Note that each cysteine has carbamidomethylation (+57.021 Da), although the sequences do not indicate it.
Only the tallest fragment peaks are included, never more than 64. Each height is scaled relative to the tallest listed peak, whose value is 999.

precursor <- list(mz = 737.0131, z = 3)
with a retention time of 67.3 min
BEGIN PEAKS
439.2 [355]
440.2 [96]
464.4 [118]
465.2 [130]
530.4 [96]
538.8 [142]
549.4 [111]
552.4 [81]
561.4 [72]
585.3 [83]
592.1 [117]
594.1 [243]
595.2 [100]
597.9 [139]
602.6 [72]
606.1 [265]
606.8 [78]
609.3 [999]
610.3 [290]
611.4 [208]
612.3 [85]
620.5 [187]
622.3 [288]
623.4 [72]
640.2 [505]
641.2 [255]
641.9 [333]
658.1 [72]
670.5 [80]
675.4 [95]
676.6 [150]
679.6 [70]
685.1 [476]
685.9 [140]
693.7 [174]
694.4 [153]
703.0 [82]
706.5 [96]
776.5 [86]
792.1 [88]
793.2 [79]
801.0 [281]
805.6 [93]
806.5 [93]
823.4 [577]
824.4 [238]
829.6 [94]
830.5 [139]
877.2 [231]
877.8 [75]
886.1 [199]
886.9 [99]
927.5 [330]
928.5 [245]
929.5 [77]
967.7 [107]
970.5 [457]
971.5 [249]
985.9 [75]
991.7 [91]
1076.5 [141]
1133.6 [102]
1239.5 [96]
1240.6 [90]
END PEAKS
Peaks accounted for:
439.2 y3
552.4 y4
609.3 y5
823.4 y7
970.5 y8
1133.6 y9
561.4 b5
675.4 b6
776.5 b7
1076.5 b10
538.8 b10²⁺
1239.5 b11
620.5 b11²⁺
693.7 b12²⁺
801.0 b14²⁺
829.6 b15²⁺
886.1 b16²⁺
967.7 b17²⁺
792.1 b14-H2O²⁺
440.2 y3+i
610.3 y5+i
824.4 y7+i
971.5 y8+i
1240.6 b11+i
Proposed sequence: KMTEANTGNEYFVDGIYTR (0.99)
Mods: none | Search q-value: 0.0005 | Source protein: PDxFFG protein (mhp165, Q601N7) | Protein positions: 1646-1664 | Taxon: Mesomycoplasma hyopneumoniae | Neutral mass: 2208.017 Da

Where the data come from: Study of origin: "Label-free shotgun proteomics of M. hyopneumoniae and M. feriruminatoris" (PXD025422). The study covers Mesomycoplasma hyopneumoniae 232 and Mycoplasma feriruminatoris. The sample: strain: 232; material: cells; medium: Hayflick medium without glucose with 0.5% sodium pyruvate; time: 48 h growth. The digestion used trypsin. For these measurements the instrument was LTQ Orbitrap Velos and fragmentation was done by CID. MS2 resolution: low (0.5 m/z tolerance).